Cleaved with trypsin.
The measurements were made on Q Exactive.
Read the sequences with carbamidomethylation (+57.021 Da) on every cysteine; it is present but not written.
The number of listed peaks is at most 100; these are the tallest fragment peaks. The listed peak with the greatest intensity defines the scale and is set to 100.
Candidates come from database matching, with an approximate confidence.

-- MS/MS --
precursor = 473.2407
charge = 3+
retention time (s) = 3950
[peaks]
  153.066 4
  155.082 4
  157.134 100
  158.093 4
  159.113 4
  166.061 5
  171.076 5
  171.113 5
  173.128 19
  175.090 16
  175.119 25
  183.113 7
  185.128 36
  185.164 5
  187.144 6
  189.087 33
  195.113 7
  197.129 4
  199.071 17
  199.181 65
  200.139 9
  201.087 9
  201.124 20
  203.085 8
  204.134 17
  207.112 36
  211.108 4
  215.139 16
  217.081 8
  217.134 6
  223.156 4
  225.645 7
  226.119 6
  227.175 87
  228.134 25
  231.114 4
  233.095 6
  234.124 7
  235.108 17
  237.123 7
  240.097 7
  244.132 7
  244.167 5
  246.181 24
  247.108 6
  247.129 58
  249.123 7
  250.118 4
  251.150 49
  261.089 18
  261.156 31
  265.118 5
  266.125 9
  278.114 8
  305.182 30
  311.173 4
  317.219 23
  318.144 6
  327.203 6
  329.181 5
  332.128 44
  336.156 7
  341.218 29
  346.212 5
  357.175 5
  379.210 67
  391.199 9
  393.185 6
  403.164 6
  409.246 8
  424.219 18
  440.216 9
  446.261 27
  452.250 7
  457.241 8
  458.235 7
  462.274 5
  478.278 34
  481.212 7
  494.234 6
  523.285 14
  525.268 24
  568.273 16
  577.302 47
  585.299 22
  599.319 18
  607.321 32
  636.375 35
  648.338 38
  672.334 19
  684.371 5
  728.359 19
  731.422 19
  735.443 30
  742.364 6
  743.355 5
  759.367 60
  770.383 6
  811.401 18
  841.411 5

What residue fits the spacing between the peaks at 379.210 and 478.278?
Spacing 99.068 -> valine (V), residue mass 99.068.

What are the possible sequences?
IHQVEYAMEAVK
Confidence: confident, 99%
Alternatives: none

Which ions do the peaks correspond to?
y3++ at 159.113, a2+ at 223.156, y2+ at 246.181, b2+ at 251.150, y3+ at 317.219, int. AME at 332.128, int. QVE at 357.175, b3+ at 379.210, int. AMEA at 403.164, y4+ at 446.261, b4+ at 478.278, int. HQVE at 494.234, y5+ at 577.302, b5+ at 607.321, y6+ at 648.338, b6+ at 770.383, y7+ at 811.401

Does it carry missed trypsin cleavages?
Missed sites: 0.

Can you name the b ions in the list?
b2, b3, b4, b5 and b6.

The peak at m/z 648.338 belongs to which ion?
m/z 648.338 = y6+; the last 6 residues (AMEAVK), charge 1+.

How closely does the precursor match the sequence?
Compared with the calculated m/z (473.2430), the error amounts to -4.8 ppm.